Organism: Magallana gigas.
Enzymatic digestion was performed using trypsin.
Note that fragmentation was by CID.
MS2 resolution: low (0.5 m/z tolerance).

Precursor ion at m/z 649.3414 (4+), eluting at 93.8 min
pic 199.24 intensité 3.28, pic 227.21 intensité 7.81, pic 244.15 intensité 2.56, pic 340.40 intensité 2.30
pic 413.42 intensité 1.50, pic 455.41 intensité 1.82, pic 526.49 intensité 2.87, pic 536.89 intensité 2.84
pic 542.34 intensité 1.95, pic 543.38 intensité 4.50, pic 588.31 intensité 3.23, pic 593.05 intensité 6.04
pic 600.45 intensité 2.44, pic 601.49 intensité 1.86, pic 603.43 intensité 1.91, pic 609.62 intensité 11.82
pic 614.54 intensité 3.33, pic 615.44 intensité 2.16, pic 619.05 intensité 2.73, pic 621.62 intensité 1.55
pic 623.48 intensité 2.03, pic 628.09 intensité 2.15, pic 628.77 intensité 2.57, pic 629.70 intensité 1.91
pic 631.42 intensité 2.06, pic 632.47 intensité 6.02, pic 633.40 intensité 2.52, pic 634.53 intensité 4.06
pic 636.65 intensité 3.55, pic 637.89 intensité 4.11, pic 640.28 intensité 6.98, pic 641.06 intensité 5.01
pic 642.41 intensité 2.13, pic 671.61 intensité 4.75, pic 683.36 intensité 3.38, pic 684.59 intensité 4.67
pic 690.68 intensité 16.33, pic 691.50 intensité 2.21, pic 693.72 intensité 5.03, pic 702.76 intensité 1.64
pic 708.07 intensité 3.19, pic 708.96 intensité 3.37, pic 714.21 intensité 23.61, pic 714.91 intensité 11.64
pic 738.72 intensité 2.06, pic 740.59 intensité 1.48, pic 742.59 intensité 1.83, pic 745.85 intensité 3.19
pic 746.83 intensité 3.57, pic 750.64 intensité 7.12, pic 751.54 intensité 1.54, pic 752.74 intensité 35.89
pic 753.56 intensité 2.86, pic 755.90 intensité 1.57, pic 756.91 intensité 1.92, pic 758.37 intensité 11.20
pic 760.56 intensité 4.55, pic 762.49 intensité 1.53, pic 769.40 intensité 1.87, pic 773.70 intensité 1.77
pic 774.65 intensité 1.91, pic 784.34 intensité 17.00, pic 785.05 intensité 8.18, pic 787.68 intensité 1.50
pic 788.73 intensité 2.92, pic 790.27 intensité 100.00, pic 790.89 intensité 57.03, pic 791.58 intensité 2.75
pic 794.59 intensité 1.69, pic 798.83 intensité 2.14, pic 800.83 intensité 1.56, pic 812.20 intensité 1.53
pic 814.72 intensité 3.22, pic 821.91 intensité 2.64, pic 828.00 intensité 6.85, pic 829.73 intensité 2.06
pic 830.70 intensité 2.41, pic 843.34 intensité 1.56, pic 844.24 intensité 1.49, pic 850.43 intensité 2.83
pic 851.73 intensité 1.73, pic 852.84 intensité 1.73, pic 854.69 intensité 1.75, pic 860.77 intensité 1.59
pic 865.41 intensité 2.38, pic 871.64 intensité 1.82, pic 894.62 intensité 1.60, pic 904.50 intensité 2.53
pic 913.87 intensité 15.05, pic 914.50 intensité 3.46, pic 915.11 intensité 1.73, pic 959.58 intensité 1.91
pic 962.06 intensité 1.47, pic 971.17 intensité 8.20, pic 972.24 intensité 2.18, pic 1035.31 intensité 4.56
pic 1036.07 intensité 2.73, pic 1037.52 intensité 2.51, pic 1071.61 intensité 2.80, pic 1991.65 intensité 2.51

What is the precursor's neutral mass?
2593.336 Da, found by subtracting 1.00728 from the m/z and multiplying the difference by 4.

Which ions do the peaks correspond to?
758.37 -> y13(2+) | 814.72 -> y14(2+) | 913.87 -> y16(2+) | 609.62 -> y16(3+) | 971.17 -> y17(2+) | 714.21 -> y20(3+) | 752.74 -> y21(3+) | 790.27 -> y22(3+) | 227.21 -> b2 | 340.40 -> b3 | 904.50 -> y16-H2O(2+) | 784.34 -> y22-H2O(3+) | 199.24 -> a2 | 690.68 -> y19(3+) or b20(3+)

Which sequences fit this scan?
LLLDAGADPTLENVNGHKPIDYTK
Confidence: 99%
Could also be: nothing close